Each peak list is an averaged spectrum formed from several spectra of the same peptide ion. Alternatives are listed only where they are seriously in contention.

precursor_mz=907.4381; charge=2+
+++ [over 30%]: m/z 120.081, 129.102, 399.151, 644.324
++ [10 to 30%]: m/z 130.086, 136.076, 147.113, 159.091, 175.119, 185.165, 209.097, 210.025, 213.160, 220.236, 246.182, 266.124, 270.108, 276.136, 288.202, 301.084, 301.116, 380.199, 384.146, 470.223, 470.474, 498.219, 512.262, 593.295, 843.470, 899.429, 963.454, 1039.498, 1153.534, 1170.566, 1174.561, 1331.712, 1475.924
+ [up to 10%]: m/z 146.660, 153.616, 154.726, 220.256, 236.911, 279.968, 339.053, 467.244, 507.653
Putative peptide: QFVHQGGVWMPGDEVK
Conf.: 0.90
Alternatives: none found
Modified residues: none
Calculated monoisotopic mass: 1812.8617 Da
Share of listed intensity explained: 54%
Order taken from the database: Q1-F2, V3-H4, G6-W9, P11-E14
Ions assigned: 120.081: F immonium, 129.102: y1-H2O, 130.086: y1-NH3, 147.113: y1, 159.091: W immonium, 246.182: y2, 270.108: internal-PGD, 276.136: b2, 399.151: internal-PGDE, 498.219: internal-PGDEV, 512.262: b4, 644.324: y6, 1039.498: b9, 1153.534: b10-NH3, 1170.566: b10, 1174.561: y11

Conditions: Source organism: Escherichia coli. The peptide ions were fragmented by HCD.